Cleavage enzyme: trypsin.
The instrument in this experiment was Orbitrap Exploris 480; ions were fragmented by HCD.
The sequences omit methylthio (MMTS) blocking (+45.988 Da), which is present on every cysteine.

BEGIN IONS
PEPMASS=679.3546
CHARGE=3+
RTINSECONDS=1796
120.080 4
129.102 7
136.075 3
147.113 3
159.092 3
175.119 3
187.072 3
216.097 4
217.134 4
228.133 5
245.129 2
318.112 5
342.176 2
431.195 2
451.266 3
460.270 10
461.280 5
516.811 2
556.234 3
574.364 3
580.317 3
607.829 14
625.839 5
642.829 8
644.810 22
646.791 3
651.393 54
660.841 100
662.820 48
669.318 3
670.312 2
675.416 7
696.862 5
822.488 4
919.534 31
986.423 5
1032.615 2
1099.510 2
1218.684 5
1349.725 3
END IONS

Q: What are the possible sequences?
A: QTESQIMGELPFTIASKR
ID confidence: firm

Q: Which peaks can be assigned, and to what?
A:
- 175.119: y1
- 461.280: y4
- 574.364: y5
- 675.416: y6
- 822.488: y7
- 919.534: y8
- 460.270: y8(2+)
- 1032.615: y9
- 516.811: y9(2+)
- 1218.684: y11
- 1349.725: y12
- 451.266: y8-H2O(2+)
- 556.234: b5-H2O
- 669.318: b6-H2O
- 670.312: b6-NH3
- 986.423: b9-H2O
- 1099.510: b10-H2O
- 318.112: internal-MGE
- 431.195: internal-IMGE
- 120.080: F immonium

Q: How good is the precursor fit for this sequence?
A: Computed m/z 679.3542, giving +0.6 ppm error.

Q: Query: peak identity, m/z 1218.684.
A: The ion y11 gives the peak at m/z 1218.684; it corresponds to the last 11 residues (GELPFTIASKR), charge 1+.

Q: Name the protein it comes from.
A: LINE-1 retrotransposable element ORF2 protein (O00370), residues 748 to 765.

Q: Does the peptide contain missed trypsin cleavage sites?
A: 1 skipped, after K17.